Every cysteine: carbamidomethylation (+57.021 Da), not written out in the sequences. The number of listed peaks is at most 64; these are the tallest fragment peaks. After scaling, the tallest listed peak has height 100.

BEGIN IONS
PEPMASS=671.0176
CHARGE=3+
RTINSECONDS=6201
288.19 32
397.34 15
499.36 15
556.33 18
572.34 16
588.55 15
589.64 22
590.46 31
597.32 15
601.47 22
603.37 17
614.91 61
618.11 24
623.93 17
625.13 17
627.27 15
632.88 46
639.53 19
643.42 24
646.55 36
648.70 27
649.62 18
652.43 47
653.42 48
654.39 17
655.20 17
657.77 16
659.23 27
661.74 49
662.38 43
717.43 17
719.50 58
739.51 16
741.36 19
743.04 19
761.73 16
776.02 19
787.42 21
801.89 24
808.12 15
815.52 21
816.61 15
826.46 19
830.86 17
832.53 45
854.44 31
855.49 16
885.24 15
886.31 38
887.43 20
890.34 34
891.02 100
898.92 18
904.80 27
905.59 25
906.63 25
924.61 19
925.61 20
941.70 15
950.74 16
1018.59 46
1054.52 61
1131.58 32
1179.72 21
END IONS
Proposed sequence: TEEELQALK(+8)EIGYICAK(+8) 70%
Precursor neutral mass: 2010.031 Da
Peak annotations: {"499.36": "y4", "590.46": "b10++", "662.38": "y5", "719.50": "y6", "815.52": "y7-NH3", "826.46": "y14++", "832.53": "y7", "891.02": "y15++", "1179.72": "b10"}

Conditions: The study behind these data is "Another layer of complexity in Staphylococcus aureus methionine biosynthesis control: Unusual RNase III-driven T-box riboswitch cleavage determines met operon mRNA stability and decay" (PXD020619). Sample from Staphylococcus aureus subsp. aureus str. Newman. The peptides result from digestion with trypsin. Fragmentation by CID. Low-resolution MS/MS; allow 0.5 m/z on fragment masses.